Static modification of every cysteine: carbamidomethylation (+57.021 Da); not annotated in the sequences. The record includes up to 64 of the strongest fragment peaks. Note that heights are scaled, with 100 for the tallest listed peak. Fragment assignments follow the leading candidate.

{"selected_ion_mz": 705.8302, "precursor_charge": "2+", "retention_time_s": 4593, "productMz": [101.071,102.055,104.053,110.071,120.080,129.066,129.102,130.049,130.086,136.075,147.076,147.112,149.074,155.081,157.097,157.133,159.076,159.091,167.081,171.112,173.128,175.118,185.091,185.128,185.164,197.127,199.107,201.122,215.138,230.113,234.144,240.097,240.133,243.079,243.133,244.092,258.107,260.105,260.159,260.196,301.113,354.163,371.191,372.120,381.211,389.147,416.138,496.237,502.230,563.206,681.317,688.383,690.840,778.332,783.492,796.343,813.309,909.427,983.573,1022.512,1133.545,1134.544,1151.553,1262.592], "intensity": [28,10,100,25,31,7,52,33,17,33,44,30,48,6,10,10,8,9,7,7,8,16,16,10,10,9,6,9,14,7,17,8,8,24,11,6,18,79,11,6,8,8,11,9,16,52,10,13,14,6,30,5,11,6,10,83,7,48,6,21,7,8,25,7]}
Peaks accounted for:
imm M 104.053
y7 796.343
b2 260.105
b3 389.147
y1-H2O 129.102
y8 909.427
imm F 120.080
y6 681.317
y1 147.112
imm Q 101.071
y10 1151.553
b2-NH3 243.079
y9 1022.512
int. QE 258.107
y1-NH3 130.086
y2 234.144
y3 381.211
int. EL-CO 215.138
b4 502.230
y4 496.237
int. EL 243.133
int. QEL 371.191
int. N(+0.98)GQD 416.138
imm E 102.055
b3-NH3 372.120
int. QE-H2O 240.097
y10-H2O+i 1134.544
int. N(+0.98)GQ 301.113
y10-H2O 1133.545
int. QE-CO 230.113
y11-NH3 1262.592
int. QD 244.092
y7-H2O 778.332
Assignment: MQELLN(+0.98)GQDFSK
ID confidence: 99%
Chemical formula: C60H95N15O22S
Calculated monoisotopic mass: 1409.6497 Da
Precursor error: -2.7 ppm
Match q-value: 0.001
From protein: EH domain-containing protein 1 (EHD1, A0A671WGY5)
Protein's organism: Sparus aurata
Neutral mass: 1409.646 Da
Order taken from the database: M1-Q2, G7-Q8

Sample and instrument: The analysed material came from Sparus aurata. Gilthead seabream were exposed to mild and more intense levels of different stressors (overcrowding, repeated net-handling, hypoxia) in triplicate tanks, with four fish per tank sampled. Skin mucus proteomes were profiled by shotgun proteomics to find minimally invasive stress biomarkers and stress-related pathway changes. Conditions of this sample: material: skin mucus; treatment: hypoxia. enzyme=trypsin. Acquisition instrument: Q Exactive.